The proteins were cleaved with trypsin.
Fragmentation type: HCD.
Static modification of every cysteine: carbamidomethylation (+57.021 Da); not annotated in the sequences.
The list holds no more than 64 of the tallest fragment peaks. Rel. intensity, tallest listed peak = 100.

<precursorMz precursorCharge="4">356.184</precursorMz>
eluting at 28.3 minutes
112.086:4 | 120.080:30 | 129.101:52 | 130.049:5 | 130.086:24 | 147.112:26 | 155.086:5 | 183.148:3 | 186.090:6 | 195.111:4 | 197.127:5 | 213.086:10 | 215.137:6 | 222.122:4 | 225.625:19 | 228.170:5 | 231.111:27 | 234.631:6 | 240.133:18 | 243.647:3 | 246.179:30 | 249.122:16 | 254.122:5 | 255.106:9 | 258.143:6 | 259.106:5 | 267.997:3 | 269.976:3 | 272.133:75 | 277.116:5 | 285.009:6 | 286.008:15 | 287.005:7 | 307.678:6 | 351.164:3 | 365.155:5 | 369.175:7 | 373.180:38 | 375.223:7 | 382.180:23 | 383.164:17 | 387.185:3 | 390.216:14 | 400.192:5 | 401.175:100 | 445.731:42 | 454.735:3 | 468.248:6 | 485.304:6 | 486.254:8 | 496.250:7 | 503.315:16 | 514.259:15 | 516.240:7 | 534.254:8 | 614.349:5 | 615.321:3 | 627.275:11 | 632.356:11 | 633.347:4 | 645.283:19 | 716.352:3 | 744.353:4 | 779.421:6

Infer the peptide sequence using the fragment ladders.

Neutral mass 1420.707 Da (precursor m/z 356.184, 4+).

y series, read from the C-terminus, beginning at water plus a proton (19.018):
y1 147.112: +128.094 = K
y2 246.179: +99.067 = V
y3 375.223: +129.044 = E
y4 503.315: +128.092 = K
y5 632.356: +129.041 = E
y6 779.421: +147.065 = F
From the final y ion to the whole peptide (MH+): 642.29 = unidentified residues

b series (read from the N-terminus; start 1.007, a proton):
b2 272.133: +271.126 = a gap that fits D + R (order open)
b3 401.175: +129.042 = E
b4 514.259: +113.084 = L/I

Across the two ladders, b 514.259 to the complement of y 779.421: 129.04 = E

Putting the steps together: <271.126>ELEFEKEVK. This is not a full sequence. Any L could be I.

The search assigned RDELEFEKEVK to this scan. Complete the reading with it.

271.126 Da is RD, whose residues add up to 271.128.
The whole peptide comes to 1420.720 Da, against 1420.707 measured.

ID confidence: 99%
Ions assigned: 147.112 (y1); 246.179 (y2); 375.223 (y3); 503.315 (y4); 632.356 (y5); 779.421 (y6); 390.216 (y6²⁺); 454.735 (y7²⁺); 272.133 (b2); 401.175 (b3); 514.259 (b4); 129.101 (y1-H2O); 130.086 (y1-NH3); 228.170 (y2-H2O); 485.304 (y4-H2O); 243.647 (y4-NH3²⁺); 614.349 (y5-H2O); 307.678 (y5-H2O²⁺); 445.731 (y7-H2O²⁺); 254.122 (b2-H2O); 255.106 (b2-NH3); 383.164 (b3-H2O); 496.250 (b4-H2O); 249.122 (b4-NH3²⁺); 373.180 (a3); 240.133 (internal-EK-H2O); 258.143 (internal-EK); 259.106 (internal-EF-H2O); 277.116 (internal-EF); 369.175 (internal-EKE-H2O); 387.185 (internal-EKE); 486.254 (internal-EKEV); 534.254 (internal-EFEK); 112.086 (imm R-NH3); 120.080 (imm F)